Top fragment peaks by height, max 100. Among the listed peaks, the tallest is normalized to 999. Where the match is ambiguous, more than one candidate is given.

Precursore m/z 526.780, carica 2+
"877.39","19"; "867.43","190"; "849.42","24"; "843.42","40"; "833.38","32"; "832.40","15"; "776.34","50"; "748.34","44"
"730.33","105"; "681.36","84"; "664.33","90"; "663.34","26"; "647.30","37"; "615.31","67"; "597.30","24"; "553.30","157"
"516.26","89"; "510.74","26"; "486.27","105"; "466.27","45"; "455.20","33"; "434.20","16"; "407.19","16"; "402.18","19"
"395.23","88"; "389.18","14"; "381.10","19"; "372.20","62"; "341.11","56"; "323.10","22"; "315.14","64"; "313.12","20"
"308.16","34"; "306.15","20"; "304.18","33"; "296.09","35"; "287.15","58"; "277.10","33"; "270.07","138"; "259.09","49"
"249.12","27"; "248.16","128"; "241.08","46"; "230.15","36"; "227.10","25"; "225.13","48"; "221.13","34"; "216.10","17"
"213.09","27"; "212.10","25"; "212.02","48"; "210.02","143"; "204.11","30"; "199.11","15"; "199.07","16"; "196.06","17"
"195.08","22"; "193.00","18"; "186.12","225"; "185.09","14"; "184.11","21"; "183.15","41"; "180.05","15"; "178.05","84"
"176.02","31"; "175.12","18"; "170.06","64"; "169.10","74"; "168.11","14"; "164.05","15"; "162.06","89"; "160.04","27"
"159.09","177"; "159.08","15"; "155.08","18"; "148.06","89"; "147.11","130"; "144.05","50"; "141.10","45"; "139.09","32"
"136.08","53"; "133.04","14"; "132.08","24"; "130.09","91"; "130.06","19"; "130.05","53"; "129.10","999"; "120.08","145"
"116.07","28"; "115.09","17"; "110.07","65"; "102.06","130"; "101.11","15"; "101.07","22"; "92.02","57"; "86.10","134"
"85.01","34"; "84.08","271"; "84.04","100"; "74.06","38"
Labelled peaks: y1 +K (147.11); y2 +T (248.16); y3 +F (395.23); y4 +A (466.27); y5 +S (553.30); y6 +Q (681.36); y7 +W (867.43); b2 +GK (186.12); b3 +W (372.20); y1-H2O (129.10); y1-NH3 (130.09); y2-H2O (230.15); y6-H2O (663.34); y6-NH3 (664.33); y7-H2O (849.42); b2-H2O (168.11); b2-NH3 (169.10); internal SAF (306.15); internal WQS (402.18); internal SAFT (407.19); internal QSAF (434.20); imm(T) (74.06); imm(Q-NH3) (84.04); imm(K-NH3) (84.08); imm(Q) (101.07); imm(K) (101.11); imm(F) (120.08); imm(W) (159.09)
Interpretation: GKWQSAFTK
Assignment confidence: secure
Formula: C49H73N13O13
Matched intensity: 51%
Protein's organism: Homo sapiens
Precursor neutral mass: 1051.545 Da

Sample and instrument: Sample from Homo sapiens. Recorded for this sample: material: eccrine sweat; clinical group: healthy. The proteins had been digested by trypsin. Source instrument: Q Exactive Plus. The peak lists were processed by MaxQuant, which moves fragments of known charge to their 1+ m/z.